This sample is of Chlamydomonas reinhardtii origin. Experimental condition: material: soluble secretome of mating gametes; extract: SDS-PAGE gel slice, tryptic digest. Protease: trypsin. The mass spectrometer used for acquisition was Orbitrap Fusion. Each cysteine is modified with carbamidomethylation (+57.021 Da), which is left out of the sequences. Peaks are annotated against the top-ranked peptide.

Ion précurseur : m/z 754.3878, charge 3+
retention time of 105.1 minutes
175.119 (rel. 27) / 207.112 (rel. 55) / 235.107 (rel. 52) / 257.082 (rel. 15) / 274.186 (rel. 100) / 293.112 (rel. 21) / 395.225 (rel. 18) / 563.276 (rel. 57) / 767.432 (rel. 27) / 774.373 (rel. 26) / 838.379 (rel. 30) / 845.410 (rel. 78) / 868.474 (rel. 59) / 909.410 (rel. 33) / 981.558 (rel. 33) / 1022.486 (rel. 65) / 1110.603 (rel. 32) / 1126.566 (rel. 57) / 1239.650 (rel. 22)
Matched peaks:
mz,ion
175.119,y1 +R
274.186,y2 +V
563.276,y5 +SSD
838.379,y7 +QM(ox)
909.410,y8 +A
1022.486,y9 +L
1126.566,b10
1239.650,b11 +L
774.373,y7-CH4SO
845.410,y8-CH4SO
Match: DKLELQEAQALLAQM(ox)SSDVR, probability 90%
Theoretical neutral mass: 2260.1369 Da | Mass error: +2.1 ppm | Bonds covered: 7 of 19 | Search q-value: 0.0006 | Protein: DUF1421 domain-containing protein (CHLRE_13g590650v5, A0A2K3D123) | Neutral mass: 2260.142 Da | Residues the ladder does not order: D1-A10, Q14-M15, S16-D18